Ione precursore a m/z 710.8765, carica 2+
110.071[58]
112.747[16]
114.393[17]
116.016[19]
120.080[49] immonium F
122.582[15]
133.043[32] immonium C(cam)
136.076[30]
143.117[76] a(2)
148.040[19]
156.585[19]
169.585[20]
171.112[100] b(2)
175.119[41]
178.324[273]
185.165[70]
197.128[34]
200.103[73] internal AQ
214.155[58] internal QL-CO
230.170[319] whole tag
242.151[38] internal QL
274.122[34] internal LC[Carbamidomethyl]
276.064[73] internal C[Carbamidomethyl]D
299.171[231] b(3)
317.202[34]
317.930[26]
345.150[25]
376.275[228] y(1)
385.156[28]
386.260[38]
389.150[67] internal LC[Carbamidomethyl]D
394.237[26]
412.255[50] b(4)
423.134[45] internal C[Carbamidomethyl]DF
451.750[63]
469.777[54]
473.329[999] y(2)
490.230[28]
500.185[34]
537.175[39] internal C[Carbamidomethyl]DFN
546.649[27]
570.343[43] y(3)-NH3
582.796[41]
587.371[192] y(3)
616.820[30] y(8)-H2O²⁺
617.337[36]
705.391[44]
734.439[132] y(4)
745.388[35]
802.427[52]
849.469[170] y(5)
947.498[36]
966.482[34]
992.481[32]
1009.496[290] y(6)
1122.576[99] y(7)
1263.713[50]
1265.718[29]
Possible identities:
1. VAQLC[Carbamidomethyl]DFNPK[TMT6plex]: 0.99
PTMs: carbamidomethylation on C5 and a TMT 6/10/11-plex tag on K10
Molecular formula: C60[13C]4H102N15[15N]O18S
Calculated mass: 1419.7383 Da
Error: +0.1 ppm
Backbone bonds with an ion: 8 of 9
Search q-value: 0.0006
Taxon: Homo sapiens
Stretches of unproven order: V1-A2

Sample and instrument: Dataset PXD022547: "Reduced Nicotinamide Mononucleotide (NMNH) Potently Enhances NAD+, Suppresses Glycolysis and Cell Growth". The sample under study is from Homo sapiens. Proteins extracted in 8 M urea, reduced, alkylated, trypsin digested 14 h, TMT sixplex labelled, pooled, desalted, HPLC fractionated; nano-LC-MS/MS on Orbitrap Fusion Lumos in data-dependent acquisition. Proteolytic enzyme: trypsin. The spectra come from Orbitrap Fusion Lumos, and fragmentation was by HCD.